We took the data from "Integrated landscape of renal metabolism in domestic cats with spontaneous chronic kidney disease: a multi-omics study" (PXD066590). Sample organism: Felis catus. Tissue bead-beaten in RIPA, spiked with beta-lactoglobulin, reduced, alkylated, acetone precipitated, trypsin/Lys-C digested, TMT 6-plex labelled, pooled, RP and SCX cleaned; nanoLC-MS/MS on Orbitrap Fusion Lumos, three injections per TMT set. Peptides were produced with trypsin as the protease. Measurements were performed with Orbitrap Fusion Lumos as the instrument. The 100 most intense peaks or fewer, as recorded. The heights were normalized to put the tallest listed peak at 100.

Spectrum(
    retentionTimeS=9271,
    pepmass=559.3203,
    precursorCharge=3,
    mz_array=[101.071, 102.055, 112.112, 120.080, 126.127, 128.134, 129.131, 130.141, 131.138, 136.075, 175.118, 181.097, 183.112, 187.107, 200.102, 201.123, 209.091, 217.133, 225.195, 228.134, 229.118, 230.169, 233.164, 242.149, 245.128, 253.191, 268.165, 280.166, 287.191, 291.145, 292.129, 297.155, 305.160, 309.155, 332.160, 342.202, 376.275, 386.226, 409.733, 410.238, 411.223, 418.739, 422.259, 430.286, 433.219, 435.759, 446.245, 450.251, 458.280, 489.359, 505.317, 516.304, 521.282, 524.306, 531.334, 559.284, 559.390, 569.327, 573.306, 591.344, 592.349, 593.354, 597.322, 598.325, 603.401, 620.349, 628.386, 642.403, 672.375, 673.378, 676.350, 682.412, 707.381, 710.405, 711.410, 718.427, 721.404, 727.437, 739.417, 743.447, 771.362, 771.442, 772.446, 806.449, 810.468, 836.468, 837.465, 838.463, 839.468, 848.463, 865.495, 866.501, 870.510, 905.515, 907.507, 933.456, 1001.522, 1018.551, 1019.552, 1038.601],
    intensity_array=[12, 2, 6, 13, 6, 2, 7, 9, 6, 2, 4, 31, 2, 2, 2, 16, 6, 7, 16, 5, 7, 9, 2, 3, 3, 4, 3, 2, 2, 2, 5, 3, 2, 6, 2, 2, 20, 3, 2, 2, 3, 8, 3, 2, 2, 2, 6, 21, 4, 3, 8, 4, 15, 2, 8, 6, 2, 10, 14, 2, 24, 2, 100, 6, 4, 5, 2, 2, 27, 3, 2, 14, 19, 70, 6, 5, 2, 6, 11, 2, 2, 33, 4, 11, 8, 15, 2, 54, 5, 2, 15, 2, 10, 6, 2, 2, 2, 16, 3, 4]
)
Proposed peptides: {"DLLNLSLAPFSEK[+229.1629]": "confident, 99%"}
Calculated mass: 1674.9395 Da
Precursor error: -0.3 ppm
Explained intensity: 21%
Species: Felis catus
Annotated peaks: 102.055 [imm E]; 120.080 [imm F]; 126.127 [tag reporter]; 128.134 [tag reporter]; 129.131 [tag reporter]; 130.141 [tag reporter]; 131.138 [tag reporter]; 201.123 [a2]; 229.118 [b2]; 230.169 [cleaved tag]; 342.202 [b3]; 376.275 [y1]; 409.733 [y5-H2O 2+]; 410.238 [y5-H2O 2+ iso1]; 418.739 [y5 2+]; 505.317 [y2]; 569.327 [b5]; 592.349 [y3]; 593.354 [y3 iso1]; 721.404 [y4-H2O]; 739.417 [y4]; 836.468 [y5]; 837.465 [y5 iso1]; 907.507 [y6]
Probable co-eluting peptide: [+229.1629]-DLDVVVVSVAGAFR (3+, m/z 559.32): 175.118 [y1]; 458.280 [b2]; 521.282 [y5]; 573.306 [b3]; 620.349 [y6]; 672.375 [b4]; 707.381 [y7]; 771.442 [b5]; 806.449 [y8]; 870.510 [b6]; 905.515 [y9]